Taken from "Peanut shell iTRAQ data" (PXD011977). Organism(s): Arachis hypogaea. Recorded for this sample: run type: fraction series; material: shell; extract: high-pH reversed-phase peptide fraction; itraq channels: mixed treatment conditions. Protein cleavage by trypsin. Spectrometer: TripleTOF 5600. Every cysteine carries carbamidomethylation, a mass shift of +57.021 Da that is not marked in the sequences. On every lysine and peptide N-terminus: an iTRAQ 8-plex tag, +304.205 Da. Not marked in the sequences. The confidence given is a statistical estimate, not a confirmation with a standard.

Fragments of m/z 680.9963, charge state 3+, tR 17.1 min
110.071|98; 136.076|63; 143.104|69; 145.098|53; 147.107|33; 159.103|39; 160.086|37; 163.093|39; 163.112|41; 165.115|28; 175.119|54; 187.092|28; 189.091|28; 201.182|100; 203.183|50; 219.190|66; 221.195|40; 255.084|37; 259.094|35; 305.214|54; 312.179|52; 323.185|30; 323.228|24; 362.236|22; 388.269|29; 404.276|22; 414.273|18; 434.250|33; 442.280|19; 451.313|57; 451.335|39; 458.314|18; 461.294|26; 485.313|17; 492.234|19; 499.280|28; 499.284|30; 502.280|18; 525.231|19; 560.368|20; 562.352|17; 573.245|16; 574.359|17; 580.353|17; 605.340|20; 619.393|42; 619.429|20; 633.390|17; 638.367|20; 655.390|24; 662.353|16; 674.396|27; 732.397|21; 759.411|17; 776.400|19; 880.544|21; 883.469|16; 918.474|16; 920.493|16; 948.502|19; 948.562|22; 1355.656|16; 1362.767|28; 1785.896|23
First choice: HGYIGEFEYVDDHR
Est. probability: 90%
Monoisotopic mass: 2039.9644 Da | Precursor mass error: +1.3 ppm | Intensity explained: 19% | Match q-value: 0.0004 | Precursor neutral mass: 2039.967 Da | Residues whose order the peaks leave open: H1-G2, I4-D12
Peak identities:
110.071|98 imm. H; 136.076|63 imm. Y; 143.104|69 ?; 145.098|53 ?; 147.107|33 ?; 159.103|39 ?; 160.086|37 ?; 163.093|39 ?; 163.112|41 ?; 165.115|28 ?; 175.119|54 y1; 187.092|28 ?; 189.091|28 ?; 201.182|100 ?; 203.183|50 ?; 219.190|66 ?; 221.195|40 ?; 255.084|37 ?; 259.094|35 ?; 305.214|54 whole tag; 312.179|52 y2; 323.185|30 ?; 323.228|24 ?; 362.236|22 ?; 388.269|29 ?; 404.276|22 ?; 414.273|18 a1; 434.250|33 ?; 442.280|19 ?; 451.313|57 ?; 451.335|39 ?; 458.314|18 ?; 461.294|26 ?; 485.313|17 ?; 492.234|19 ?; 499.280|28 ?; 499.284|30 b2; 502.280|18 ?; 525.231|19 ?; 560.368|20 ?; 562.352|17 ?; 573.245|16 ?; 574.359|17 ?; 580.353|17 ?; 605.340|20 ?; 619.393|42 ?; 619.429|20 ?; 633.390|17 ?; 638.367|20 ?; 655.390|24 ?; 662.353|16 b3; 674.396|27 ?; 732.397|21 ?; 759.411|17 ?; 776.400|19 ?; 880.544|21 ?; 883.469|16 ?; 918.474|16 ?; 920.493|16 ?; 948.502|19 ?; 948.562|22 ?; 1355.656|16 ?; 1362.767|28 ?; 1785.896|23 ?